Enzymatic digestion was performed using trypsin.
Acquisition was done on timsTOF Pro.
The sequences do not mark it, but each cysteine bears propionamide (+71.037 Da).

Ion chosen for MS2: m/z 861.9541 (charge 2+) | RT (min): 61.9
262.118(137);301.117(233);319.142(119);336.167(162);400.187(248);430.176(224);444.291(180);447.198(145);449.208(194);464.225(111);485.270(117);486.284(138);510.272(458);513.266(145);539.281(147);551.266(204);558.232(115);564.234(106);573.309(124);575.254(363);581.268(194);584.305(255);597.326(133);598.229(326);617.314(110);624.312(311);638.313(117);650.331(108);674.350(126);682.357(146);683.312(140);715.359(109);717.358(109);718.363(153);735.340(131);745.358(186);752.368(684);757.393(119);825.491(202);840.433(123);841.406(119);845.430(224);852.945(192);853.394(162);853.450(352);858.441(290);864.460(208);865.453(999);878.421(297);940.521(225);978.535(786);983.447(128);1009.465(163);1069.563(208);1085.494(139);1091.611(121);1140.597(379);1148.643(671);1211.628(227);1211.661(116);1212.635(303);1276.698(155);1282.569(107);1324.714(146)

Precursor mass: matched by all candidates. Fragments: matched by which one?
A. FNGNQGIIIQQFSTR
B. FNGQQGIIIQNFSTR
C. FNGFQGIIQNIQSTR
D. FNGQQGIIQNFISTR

Best fit: B
How many b and y ions does each candidate match? 4 for A, 14 for B, 2 for C and 11 for D.

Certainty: 0.99
Matched peaks: {"b2": 262.118, "b3": 319.142, "b4-NH3": 430.176, "b4": 447.198, "y4": 510.272, "b5-NH3": 558.232, "b5": 575.254, "y5": 624.312, "y6-NH3": 735.340, "b7": 745.358, "y6": 752.368, "b8-H2O": 840.433, "b8-NH3": 841.406, "p-H2O^2+": 852.945, "p-NH3^2+": 853.450, "b8": 858.441, "y7": 865.453, "y8": 978.535, "y9": 1091.611, "y10": 1148.643, "y11": 1276.698}